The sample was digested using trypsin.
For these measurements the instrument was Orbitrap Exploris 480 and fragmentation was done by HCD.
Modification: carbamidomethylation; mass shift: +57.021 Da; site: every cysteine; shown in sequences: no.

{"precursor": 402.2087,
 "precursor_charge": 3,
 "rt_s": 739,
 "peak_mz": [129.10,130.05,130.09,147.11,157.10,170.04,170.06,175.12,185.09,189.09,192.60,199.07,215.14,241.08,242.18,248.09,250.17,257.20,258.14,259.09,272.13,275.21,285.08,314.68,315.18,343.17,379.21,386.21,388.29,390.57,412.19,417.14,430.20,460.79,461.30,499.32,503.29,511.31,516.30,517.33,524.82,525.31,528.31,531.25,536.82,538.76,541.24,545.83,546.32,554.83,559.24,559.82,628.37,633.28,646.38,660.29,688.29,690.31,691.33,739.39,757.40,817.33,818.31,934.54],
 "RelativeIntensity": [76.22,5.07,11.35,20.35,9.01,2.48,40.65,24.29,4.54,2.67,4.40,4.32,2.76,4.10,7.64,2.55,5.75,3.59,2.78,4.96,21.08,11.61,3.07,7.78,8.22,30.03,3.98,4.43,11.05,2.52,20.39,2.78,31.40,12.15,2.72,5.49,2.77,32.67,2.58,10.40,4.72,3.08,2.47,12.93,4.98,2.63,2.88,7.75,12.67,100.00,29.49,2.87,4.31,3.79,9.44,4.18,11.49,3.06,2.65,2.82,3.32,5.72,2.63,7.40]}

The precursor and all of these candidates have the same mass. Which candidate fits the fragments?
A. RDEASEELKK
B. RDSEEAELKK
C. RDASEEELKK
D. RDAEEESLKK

Candidate C. Per candidate, the matched b and y ions number 9 for A, 7 for B, 11 for C and 6 for D.

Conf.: 0.99
Peaks accounted for:
| m/z | ion |
|---|---|
| 129.10 | y1-H2O |
| 430.20 | b4 |
| 343.17 | b3 |
| 559.24 | b5 |
| 272.13 | b2 |
| 412.19 | b4-H2O |
| 147.11 | y1 |
| 531.25 | a5 |
| 275.21 | y2 |
| 688.29 | b6 |
| 130.09 | y1-NH3 |
| 388.29 | y3 |
| 517.33 | y4 |
| 646.38 | y5 |
| 315.18 | a3 |
| 314.68 | y5-H2O++ |
| 250.17 | y4-H2O++ |
| 817.33 | b7 |
| 499.32 | y4-H2O |
| 628.37 | y5-H2O |
| 660.29 | a6 |
| 379.21 | y6-H2O++ |
| 257.20 | y2-H2O |
| 757.40 | y6-H2O |